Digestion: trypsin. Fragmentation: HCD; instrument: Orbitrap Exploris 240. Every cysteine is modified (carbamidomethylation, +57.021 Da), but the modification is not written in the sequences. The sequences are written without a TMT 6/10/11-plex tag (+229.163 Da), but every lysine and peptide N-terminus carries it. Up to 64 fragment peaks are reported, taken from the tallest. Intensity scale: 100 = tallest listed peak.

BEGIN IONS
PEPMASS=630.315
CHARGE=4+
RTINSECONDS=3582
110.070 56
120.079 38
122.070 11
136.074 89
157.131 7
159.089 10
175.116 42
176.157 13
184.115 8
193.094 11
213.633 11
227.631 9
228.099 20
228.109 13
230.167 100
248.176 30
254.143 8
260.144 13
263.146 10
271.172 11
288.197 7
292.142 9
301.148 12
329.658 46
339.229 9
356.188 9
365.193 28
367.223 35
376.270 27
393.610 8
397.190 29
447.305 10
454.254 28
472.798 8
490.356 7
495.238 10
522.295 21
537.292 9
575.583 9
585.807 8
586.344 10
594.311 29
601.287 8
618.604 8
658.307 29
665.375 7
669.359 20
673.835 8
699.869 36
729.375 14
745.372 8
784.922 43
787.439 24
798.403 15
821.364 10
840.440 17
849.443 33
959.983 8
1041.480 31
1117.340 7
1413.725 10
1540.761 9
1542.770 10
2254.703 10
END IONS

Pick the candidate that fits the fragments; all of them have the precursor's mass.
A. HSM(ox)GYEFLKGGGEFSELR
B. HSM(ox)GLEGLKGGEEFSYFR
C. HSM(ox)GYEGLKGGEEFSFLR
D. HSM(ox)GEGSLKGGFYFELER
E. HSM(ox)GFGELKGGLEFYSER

It's C: HSM(ox)GYEGLKGGEEFSFLR.

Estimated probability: 99%
Annotation:
m/z 230.167: tag ion
m/z 136.074: imm Y
m/z 110.070: imm H
m/z 329.658: b4++
m/z 784.922: y12++
m/z 175.116: y1+
m/z 120.079: imm F
m/z 699.869: y10++
m/z 367.223: b1+
m/z 849.443: y13++
m/z 1041.480: y9+
m/z 594.311: b4-CH4SO+
m/z 658.307: b4+
m/z 454.254: b2+
m/z 522.295: y4+
m/z 669.359: y5+
m/z 840.440: y13-H2O++
m/z 798.403: y6+
m/z 301.148: b3++
m/z 271.172: y2-NH3+
m/z 821.364: b5+
m/z 339.229: a1+
m/z 537.292: b3-CH4SO+
m/z 292.142: b3-H2O++
m/z 227.631: b2++
m/z 601.287: b3+
m/z 184.115: b1++
m/z 288.197: y2+